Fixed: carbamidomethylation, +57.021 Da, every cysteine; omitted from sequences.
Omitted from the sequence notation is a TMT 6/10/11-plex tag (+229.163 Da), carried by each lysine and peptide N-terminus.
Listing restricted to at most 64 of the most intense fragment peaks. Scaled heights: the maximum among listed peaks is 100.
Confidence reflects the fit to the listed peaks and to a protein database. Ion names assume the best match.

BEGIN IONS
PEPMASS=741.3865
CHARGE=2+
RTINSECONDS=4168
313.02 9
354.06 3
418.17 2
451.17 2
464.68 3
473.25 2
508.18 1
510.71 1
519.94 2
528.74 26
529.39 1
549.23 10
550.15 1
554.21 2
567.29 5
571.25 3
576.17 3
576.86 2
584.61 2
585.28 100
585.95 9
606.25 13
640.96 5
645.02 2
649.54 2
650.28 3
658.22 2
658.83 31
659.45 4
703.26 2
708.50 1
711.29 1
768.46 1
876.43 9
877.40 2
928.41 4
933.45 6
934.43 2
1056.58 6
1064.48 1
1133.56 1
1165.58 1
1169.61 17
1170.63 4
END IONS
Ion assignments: y2 at 313.02, y4 at 554.21, y7 at 876.43, y8 at 933.45, b3 at 549.23, b4 at 606.25, b7 at 928.41, b8 at 1056.58, b9 at 1169.61, b3 iso1 at 550.15, y7 iso1 at 877.40, y8 iso1 at 934.43, b9 iso1 at 1170.63
Candidate peptides:
  STMGPPQQIFF: 0.99
Molecular formula: C66[13C]4H105N14[15N]O18S; Precursor error: -0.2 ppm; Matched intensity: 27%; Bonds covered: 5 of 10; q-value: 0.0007; Measured neutral mass: 1480.758 Da; Order not shown by the fragments: S1-M3, P5-Q7

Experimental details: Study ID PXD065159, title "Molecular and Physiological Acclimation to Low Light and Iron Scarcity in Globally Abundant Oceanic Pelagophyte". Derived from Pelagomonas calceolata. The sample: strain: CCMP1756; material: cells; medium: Aquil synthetic seawater; mixed conditions: iron replete, deplete and resupply at high and low light, day and night, plus pooled reference; fraction: 3. Proteins were subjected to digestion with trypsin. Fragment spectra were generated by CID and measured on LTQ Orbitrap Velos. Expect fragment mass errors of up to 0.5 m/z.